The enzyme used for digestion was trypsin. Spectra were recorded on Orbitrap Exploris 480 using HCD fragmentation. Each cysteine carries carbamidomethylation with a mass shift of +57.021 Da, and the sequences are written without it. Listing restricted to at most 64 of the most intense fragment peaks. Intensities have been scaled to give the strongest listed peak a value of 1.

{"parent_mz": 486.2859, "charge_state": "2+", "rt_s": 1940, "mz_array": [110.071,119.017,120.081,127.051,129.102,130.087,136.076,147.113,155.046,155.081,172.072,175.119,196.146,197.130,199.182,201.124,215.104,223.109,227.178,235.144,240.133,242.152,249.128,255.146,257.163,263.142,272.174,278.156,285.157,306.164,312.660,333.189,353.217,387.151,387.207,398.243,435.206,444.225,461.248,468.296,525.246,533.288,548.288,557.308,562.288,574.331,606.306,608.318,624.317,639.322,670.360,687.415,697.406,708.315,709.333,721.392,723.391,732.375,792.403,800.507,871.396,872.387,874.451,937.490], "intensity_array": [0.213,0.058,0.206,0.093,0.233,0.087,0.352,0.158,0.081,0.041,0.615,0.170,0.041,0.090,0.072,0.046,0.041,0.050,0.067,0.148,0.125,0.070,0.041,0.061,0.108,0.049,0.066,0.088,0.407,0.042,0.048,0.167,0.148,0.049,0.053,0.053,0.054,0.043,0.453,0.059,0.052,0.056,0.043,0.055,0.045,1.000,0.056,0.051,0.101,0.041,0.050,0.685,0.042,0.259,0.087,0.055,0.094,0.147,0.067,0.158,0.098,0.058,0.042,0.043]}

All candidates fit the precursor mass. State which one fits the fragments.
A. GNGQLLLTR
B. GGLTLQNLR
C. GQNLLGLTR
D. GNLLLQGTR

The answer is D, GNLLLQGTR.

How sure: 99%
Fragment ions: 175.119 y1, 333.189 y3, 461.248 y4, 574.331 y5, 687.415 y6, 800.507 y7, 172.072 b2, 285.157 b3, 398.243 b4, 444.225 y4-NH3, 557.308 y5-NH3, 155.046 b2-NH3, 257.163 a3, 199.182 int. LL-CO, 227.178 int. LL, 242.152 int. LQ